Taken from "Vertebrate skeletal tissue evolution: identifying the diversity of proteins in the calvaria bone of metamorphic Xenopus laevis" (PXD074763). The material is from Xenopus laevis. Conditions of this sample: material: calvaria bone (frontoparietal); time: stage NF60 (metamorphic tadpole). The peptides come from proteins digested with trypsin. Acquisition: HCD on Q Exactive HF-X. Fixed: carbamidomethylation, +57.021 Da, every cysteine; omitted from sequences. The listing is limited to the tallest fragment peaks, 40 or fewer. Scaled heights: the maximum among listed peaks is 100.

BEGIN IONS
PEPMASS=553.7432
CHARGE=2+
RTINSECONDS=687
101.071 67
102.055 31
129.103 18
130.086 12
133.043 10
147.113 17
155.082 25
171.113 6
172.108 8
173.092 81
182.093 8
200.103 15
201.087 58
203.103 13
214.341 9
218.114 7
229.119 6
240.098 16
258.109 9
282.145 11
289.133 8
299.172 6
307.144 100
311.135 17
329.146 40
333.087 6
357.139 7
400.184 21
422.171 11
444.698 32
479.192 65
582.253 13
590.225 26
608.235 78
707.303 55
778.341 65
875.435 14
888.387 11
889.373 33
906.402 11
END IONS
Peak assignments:
147.113	y(1) +K
307.144	y(2) +C
422.171	y(3) +D
479.192	y(4) +G
608.235	y(5) +E
707.303	y(6) +V
778.341	y(7) +A
906.402	y(8) +Q
201.087	b(2) +AE
329.146	b(3) +Q
400.184	b(4) +A
129.103	y(1)-H2O
130.086	y(1)-NH3
289.133	y(2)-H2O
590.225	y(5)-H2O
888.387	y(8)-H2O
889.373	y(8)-NH3
444.698	y(8)-H2O(2+)
311.135	b(3)-H2O
173.092	a(2)
171.113	internal AV
172.108	internal QA-CO
200.103	internal QA
229.119	internal VE
240.098	internal EQ-H2O
258.109	internal EQ
299.172	internal QAV
333.087	internal GDC
101.071	imm(Q)
102.055	imm(E)
133.043	imm(C(cam))
Proposed peptides:
1. AEQAVEGDCK	near certain
Mods: only the fixed ones
Formula: C43H71N13O19S
Theoretical neutral mass: 1105.4710 Da
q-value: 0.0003